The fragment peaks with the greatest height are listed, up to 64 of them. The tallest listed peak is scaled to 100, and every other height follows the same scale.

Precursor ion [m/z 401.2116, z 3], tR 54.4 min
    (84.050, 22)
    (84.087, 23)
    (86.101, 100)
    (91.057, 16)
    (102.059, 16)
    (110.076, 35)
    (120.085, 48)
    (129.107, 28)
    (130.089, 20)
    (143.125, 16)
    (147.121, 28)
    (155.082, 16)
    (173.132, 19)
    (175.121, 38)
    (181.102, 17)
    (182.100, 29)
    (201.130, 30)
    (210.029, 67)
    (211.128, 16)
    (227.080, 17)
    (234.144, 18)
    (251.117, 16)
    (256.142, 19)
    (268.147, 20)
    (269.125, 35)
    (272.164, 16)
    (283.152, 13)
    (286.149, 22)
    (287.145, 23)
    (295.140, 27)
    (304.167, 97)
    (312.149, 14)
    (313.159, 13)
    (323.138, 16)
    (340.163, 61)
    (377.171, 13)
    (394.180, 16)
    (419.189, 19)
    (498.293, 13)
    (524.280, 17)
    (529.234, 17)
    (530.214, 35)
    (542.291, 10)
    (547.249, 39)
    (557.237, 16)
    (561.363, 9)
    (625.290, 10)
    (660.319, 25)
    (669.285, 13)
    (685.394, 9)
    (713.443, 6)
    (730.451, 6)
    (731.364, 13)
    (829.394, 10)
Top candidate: QASALALQDER
Estimated confidence: firm, 99%
Chemical formula: C49H84N16O19; Theoretical neutral mass: 1200.6099 Da; Bonds covered: 6 of 10; Observed mass: 1200.613 Da; Residues the ladder does not order: Q1-L5
Interpreted peaks:
304.17 y2
340.16 b4-H2O
547.25 y4
175.12 y1
269.13 b3-H2O
530.21 y4-NH3
660.32 y5
286.15 y2-H2O
419.19 y3
524.28 b6-H2O
529.23 y4-H2O
731.36 y6
542.29 b6

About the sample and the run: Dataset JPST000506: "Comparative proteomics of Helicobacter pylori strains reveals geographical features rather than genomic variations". Sample conditions: organism: Helicobacter pylori. Proteolytic enzyme: trypsin.